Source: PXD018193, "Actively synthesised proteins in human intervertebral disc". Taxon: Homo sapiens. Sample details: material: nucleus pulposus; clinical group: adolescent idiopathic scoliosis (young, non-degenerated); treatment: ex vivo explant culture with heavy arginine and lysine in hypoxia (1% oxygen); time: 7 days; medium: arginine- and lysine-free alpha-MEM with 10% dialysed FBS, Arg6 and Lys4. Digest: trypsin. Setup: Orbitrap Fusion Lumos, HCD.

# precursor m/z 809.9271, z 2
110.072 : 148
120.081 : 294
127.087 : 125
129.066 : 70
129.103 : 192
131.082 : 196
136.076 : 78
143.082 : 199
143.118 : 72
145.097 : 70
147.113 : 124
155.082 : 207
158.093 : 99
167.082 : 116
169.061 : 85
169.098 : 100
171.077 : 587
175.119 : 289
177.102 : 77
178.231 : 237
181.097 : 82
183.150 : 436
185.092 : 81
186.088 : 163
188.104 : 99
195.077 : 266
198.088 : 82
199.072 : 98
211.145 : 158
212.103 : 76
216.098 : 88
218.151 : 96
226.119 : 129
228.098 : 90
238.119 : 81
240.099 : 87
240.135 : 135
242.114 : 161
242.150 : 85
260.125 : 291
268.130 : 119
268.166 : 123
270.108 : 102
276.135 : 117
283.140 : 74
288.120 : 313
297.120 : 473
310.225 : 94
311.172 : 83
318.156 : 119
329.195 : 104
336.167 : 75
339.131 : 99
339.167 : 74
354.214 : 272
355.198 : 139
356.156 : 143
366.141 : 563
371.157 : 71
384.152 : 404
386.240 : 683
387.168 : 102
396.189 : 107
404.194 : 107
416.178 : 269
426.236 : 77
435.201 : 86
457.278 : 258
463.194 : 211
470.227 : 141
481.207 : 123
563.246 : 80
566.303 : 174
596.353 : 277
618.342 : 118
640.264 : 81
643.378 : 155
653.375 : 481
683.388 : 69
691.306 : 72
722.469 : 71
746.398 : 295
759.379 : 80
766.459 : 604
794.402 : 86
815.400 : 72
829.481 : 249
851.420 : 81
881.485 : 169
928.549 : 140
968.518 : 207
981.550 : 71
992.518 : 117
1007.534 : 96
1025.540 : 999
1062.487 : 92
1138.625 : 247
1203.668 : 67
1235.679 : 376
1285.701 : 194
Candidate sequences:
1. [+57.0215]-TEQFQVSVSVAPAAK	more likely than not, 70%
Neutral mass: 1617.840 Da
Explained peaks:
120.081: imm(F)
129.103: y1-H2O
131.082: a1
147.113: y1
218.151: y2
260.125: a2
270.108: b2-H2O
288.120: b2
386.240: y4
416.178: b3
457.278: y5
563.246: b4
643.378: y7
691.306: b5
829.481: y9
928.549: y10
1203.668: y12